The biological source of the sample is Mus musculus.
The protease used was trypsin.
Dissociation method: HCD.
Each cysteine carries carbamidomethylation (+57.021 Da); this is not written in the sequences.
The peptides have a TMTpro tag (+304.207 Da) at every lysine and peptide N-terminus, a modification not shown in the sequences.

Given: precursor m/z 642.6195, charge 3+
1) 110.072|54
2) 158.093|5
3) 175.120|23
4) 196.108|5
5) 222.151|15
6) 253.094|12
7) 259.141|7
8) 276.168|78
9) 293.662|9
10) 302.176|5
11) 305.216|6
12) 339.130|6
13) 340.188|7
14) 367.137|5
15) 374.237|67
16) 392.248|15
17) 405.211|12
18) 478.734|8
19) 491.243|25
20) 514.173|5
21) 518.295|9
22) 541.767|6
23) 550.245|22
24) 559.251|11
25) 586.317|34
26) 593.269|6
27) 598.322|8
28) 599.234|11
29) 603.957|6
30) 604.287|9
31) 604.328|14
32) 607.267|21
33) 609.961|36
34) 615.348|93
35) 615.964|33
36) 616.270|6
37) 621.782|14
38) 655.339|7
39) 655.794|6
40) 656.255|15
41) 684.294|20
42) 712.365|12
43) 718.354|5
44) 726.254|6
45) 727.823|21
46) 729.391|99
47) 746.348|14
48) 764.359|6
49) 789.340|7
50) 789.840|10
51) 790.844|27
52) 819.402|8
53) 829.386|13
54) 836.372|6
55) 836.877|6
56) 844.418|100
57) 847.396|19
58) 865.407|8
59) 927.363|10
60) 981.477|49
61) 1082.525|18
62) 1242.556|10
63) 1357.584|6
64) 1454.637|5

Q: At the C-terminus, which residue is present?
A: R (arginine).

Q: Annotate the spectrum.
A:
175.120,y1
276.168,y2
405.211,y3
518.295,y4
615.348,y5
729.391,y6
844.418,y7
981.477,y8
491.243,y8++
1082.525,y9
541.767,y9++
1242.556,y10
621.782,y10++
1357.584,y11
1454.637,y12
727.823,y12++
684.294,b3
599.234,b7++
656.255,b8++
158.093,y1-NH3
259.141,y2-NH3
598.322,y5-NH3
712.365,y6-NH3
586.317,b3-H3PO4
746.348,b4-H3PO4
847.396,b5-H3PO4
927.363,b5-H2O
550.245,b7-H3PO4++
607.267,b8-H3PO4++
655.794,b9-H3PO4++
609.961,parent-H3PO4+++
253.094,HD internal
340.188,PLE internal
367.137,HDN internal
514.173,DCTH internal
726.254,PDCTHD internal
110.072,H immonium
305.216,intact tag

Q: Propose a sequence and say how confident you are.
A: S[Phospho]PDCTHDNPLETR
Reliability: 99%